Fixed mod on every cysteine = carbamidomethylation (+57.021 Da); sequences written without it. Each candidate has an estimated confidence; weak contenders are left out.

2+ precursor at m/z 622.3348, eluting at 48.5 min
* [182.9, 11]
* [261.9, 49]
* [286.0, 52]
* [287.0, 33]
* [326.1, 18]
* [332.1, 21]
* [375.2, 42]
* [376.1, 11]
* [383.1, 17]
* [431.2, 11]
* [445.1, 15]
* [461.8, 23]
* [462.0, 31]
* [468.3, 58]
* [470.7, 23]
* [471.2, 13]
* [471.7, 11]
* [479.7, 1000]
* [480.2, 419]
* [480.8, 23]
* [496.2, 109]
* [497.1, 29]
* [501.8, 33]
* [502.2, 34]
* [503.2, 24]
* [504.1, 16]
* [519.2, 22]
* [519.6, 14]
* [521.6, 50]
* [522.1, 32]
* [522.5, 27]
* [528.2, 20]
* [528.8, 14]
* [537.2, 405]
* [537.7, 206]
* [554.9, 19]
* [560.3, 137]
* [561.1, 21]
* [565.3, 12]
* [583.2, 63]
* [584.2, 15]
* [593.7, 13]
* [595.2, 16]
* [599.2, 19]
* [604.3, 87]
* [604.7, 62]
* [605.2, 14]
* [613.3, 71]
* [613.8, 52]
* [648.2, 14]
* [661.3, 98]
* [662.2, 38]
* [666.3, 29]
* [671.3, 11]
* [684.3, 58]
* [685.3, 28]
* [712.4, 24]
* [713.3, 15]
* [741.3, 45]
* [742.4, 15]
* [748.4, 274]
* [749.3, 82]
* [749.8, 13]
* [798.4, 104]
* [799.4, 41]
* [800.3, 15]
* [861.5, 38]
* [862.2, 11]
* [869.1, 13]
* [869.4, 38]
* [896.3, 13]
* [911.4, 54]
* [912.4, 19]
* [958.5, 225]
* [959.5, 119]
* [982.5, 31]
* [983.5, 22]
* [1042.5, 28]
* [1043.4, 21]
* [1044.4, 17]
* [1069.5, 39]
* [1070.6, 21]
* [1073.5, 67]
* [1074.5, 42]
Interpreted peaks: 375.2 is y3 +LSR, 560.3 is y5 +GQ, 661.3 is y6 +T, 748.4 is y7 +S, 861.5 is y8 +I, 958.5 is y9 +P, 479.7 is y9²⁺, 1073.5 is y10 +D, 537.2 is y10²⁺, 286.0 is b3 +GLD, 496.2 is b5 +PI, 583.2 is b6 +S, 684.3 is b7 +T, 741.3 is b8 +G, 869.4 is b9 +Q, 982.5 is b10 +L, 1069.5 is b11 +S, 666.3 is b7-H2O, 468.3 is a5, 613.3 is precursor-H2O²⁺, 376.1 is y3 isotope, 497.1 is b5 isotope, 561.1 is y5 isotope, 584.2 is b6 isotope, 662.2 is y6 isotope, 685.3 is b7 isotope, 742.4 is b8 isotope, 749.3 is y7 isotope, 959.5 is y9 isotope, 983.5 is b10 isotope, 1070.6 is b11 isotope, 1074.5 is y10 isotope
Interpretation: GLDPISTGQLSR (0.99)
Modified residues: none
Molecular formula: C52H90N16O19
Precursor mass error: -1.4 ppm
Explained intensity: 63%
Observed mass: 1242.655 Da

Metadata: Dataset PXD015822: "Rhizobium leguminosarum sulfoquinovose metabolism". Taxonomy: Rhizobium cf. leguminosarum. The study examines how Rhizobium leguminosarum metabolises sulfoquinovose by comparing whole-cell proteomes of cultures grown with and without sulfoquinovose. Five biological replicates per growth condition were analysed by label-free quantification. Conditions of this sample: material: whole cell lysate; treatment: sulfoquinovose. Digestion: trypsin. Recorded with CID fragmentation (instrument: LTQ Orbitrap Elite). Fragment tolerance: 0.5 m/z.